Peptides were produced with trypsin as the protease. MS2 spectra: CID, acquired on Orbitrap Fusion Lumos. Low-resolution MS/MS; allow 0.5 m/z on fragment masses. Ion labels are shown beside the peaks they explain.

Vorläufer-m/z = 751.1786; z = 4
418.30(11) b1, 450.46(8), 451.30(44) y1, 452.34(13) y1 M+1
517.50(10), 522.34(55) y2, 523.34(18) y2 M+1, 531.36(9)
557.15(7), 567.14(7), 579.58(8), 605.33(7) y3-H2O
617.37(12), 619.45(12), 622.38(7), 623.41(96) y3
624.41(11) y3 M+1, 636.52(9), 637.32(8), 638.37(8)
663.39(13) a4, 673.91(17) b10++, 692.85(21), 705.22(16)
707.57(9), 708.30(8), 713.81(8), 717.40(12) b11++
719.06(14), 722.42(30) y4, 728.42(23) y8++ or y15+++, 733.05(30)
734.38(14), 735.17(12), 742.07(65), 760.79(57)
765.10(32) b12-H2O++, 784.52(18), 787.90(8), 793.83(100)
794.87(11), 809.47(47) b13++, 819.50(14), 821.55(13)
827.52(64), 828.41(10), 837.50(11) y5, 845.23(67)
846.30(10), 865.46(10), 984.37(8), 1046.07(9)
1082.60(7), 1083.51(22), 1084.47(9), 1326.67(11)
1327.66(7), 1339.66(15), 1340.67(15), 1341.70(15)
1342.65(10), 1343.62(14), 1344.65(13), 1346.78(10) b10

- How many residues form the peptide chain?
  Peptide length = 20 residues.

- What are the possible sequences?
  #1 [TMTpro]-LDSAQLEGDLSLADK[TMTpro]DVTAK[TMTpro], probability 0.99

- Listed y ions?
  y1, y2, y3, y4 and y5.